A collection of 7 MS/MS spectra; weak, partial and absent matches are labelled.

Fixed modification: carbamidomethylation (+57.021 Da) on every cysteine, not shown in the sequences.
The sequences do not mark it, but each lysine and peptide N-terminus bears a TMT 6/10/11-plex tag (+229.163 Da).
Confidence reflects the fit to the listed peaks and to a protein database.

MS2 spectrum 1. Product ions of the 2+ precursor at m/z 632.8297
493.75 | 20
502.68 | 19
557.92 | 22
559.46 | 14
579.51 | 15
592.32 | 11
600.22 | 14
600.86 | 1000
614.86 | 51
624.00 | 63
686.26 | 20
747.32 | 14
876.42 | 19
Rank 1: not identified

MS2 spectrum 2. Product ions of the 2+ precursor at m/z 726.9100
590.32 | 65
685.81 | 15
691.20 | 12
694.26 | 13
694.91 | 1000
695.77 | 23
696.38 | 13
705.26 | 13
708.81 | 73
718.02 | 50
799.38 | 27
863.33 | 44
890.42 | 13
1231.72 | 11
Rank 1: unknown

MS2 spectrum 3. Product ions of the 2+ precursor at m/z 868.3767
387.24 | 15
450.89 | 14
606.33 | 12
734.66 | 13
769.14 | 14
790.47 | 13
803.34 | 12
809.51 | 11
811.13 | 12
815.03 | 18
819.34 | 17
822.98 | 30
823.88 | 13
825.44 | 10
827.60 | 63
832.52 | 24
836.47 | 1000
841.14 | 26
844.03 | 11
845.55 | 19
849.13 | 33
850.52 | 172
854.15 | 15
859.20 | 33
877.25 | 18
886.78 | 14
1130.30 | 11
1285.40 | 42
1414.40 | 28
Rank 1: not identified

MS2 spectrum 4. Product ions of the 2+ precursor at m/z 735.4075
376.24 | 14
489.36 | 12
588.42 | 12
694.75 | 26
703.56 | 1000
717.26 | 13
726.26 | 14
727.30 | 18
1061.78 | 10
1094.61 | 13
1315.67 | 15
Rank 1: unknown

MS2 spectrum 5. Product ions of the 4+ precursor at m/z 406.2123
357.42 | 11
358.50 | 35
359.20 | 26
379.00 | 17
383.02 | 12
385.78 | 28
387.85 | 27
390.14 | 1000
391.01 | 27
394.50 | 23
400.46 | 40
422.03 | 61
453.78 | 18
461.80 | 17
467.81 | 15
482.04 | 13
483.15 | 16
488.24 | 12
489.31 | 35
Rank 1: unassigned

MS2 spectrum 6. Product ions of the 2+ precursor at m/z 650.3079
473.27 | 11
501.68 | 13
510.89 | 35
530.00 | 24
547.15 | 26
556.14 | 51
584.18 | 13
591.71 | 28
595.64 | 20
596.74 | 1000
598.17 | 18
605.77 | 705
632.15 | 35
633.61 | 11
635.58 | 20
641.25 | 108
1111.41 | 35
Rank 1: no reliable match

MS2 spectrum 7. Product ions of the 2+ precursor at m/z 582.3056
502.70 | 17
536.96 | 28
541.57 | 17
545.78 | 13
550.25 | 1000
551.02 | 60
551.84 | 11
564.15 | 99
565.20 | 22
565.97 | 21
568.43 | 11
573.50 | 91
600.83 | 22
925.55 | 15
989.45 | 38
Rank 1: no peptide assigned

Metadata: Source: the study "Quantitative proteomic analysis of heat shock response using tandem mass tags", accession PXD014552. This one is from Saccharomyces cerevisiae. Reduction (TCEP), alkylation (iodoacetamide), chloroform-methanol cleanup, trypsin digestion, Sep-Pak desalting, TMT 2-plex labelling, basic-pH C18 fractionation into super-fractions, nano-LC C18 on Orbitrap Fusion/Lumos with CID MS2 ion trap and SPS-HCD MS3 (multinotch). Fragment masses are of low resolution, good to about 0.5 m/z.